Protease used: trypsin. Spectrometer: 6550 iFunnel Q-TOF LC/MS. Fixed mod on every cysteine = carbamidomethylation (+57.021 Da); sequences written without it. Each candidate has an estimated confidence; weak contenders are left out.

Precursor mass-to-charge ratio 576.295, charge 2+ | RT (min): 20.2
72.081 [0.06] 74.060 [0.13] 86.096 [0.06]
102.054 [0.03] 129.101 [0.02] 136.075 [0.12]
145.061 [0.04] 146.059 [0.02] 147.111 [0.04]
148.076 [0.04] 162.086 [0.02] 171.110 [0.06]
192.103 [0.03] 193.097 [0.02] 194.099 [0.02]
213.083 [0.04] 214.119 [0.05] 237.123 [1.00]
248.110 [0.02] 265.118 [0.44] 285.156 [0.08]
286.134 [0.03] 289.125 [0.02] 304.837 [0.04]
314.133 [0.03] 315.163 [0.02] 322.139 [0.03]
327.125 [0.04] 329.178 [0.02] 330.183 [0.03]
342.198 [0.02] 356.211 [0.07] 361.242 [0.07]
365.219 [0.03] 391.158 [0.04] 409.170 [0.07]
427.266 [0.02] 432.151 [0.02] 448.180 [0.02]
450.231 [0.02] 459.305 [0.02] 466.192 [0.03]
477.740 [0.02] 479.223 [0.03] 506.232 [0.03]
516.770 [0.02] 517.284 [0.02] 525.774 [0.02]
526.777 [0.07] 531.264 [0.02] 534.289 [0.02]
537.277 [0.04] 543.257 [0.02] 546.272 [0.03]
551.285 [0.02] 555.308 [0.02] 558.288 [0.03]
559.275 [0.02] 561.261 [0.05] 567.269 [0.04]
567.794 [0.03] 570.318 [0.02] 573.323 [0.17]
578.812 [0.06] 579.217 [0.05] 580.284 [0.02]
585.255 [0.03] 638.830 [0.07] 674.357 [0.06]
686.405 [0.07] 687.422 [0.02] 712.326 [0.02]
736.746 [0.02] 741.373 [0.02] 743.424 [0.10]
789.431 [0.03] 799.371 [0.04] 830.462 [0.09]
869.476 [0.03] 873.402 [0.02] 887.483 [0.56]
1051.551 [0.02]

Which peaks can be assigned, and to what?
y1 = 147.111, y3 = 361.242, y5 = 573.323, y6 = 686.405, y7 = 743.424, y8 = 830.462, y9 = 887.483, y10++ = 525.774, b2 = 265.118, b3 = 322.139, b4 = 409.170, b5 = 466.192, y1-H2O = 129.101, y5-H2O = 555.308, y9-H2O = 869.476, y10-H2O++ = 516.770, b4-H2O = 391.158, b5-H2O = 448.180, b6-H2O = 561.261, a1 = 74.060, a2 = 237.123, precursor-NH3++ = 567.794, internal GS = 145.061, internal GL = 171.110, internal PDT = 314.133, internal GSGL = 315.163, Imm-L/I = 86.096, Imm-Y = 136.075

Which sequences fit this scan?
TYGSGLPDTLK, near certain

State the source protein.
Sn-glycerol-3-phosphate ABC transporter ATP-binding protein UgpC (ugpC, A0ABR6V4S7), residues 12 to 22.

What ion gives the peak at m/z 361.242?
It is y3 at m/z 361.242: the last 3 residues (TLK), charge 1+.

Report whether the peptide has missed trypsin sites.
None were missed.

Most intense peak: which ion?
At m/z 237.123: a2, corresponding to the first 2 residues (TY), charge 1+, minus CO.